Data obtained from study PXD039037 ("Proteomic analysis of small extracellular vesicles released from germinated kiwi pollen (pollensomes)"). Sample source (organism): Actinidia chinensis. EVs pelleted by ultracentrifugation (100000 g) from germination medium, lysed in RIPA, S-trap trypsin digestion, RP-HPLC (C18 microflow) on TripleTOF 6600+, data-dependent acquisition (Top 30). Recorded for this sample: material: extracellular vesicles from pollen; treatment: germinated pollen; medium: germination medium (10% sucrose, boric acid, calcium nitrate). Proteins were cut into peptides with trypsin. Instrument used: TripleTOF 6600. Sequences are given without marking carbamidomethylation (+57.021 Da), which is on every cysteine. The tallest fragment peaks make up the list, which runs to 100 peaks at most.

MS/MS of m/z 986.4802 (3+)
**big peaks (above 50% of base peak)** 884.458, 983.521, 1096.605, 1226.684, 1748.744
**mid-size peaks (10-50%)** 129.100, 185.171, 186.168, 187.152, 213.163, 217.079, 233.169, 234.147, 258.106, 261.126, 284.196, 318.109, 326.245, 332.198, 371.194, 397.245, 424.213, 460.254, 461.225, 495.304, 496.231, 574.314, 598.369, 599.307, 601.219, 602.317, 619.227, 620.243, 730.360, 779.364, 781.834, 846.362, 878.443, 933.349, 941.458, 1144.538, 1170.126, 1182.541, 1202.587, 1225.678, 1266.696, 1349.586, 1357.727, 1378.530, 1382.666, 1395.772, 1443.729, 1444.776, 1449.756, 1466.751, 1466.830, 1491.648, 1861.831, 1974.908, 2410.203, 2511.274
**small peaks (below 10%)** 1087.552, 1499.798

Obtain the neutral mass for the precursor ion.
2956.419 Da, where the mass equals 3 times (m/z − 1.00728).

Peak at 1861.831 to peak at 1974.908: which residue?
Gap of 113.077 observed, consistent with residue mass 113.084 for leucine or isoleucine (L/I).

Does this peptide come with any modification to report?
None to report.

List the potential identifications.
DAMETASQSGDRELAEGLLVYFIEQGK
Confidence in the match: 99%

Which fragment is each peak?
332.198: y3; 574.314: y5; 884.458: y7; 983.521: y8; 1096.605: y9; 1266.696: y11; 1395.772: y12; 2410.203: y22; 2511.274: y23; 318.109: b3; 1378.530: b13; 1491.648: b14; 781.834: b15++; 846.362: b16++; 1748.744: b17; 1861.831: b18; 1974.908: b19; 1449.756: y13-NH3; 601.219: b6-H2O; 258.106: int. EQ; 284.196: int. GLL; 326.245: int. LLV; 371.194: int. IEQ

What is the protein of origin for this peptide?
Clathrin heavy chain (CEY00_Acc01562, A0A2R6RWQ9), residues 1557 to 1583.

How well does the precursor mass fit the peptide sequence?
Compared with the calculated m/z (986.4781), the error amounts to +2.1 ppm.

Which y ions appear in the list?
y3, y5, y7, y8, y9, y11, y12, y22 and y23.